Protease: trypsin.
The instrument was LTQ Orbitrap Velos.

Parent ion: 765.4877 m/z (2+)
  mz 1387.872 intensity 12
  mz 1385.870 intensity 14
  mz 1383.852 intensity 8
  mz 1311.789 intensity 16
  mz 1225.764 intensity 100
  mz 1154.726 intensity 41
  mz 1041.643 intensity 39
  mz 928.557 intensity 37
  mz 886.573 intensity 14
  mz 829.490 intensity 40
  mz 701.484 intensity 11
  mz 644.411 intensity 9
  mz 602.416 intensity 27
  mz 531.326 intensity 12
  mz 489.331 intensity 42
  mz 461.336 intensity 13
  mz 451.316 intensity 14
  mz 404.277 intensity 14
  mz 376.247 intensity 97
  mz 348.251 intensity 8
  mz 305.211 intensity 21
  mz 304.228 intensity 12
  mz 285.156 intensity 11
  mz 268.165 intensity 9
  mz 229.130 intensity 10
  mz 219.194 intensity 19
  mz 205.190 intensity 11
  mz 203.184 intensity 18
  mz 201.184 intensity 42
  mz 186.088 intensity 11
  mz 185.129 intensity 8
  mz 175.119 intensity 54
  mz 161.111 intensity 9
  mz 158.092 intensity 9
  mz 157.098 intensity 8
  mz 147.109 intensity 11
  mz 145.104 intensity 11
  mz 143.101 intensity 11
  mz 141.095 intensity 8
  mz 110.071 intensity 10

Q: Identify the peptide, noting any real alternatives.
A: (+304.21)-ALLVGQIATLAR 0.99

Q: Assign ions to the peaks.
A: b1 at 376.247; y1 at 175.119; b2 at 489.331; y11 at 1154.726; y8 at 829.490; y10 at 1041.643; y9 at 928.557; b3 at 602.416; intact tag at 305.211; b6 at 886.573; a2 at 461.336; y5 at 531.326; b4 at 701.484; int(VGQ) at 285.156; int(GQ) at 186.088; y2-NH3 at 229.130; y1-NH3 at 158.092; y6 at 644.411; int(VG) at 157.098; a1 at 348.251; int(IA) at 185.129

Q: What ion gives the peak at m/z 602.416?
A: At m/z 602.416 the ion is b3, which denotes the first 3 residues (ALL), charge 1+.

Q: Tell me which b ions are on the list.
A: b1, b2, b3, b4 and b6.

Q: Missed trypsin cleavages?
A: Zero missed sites.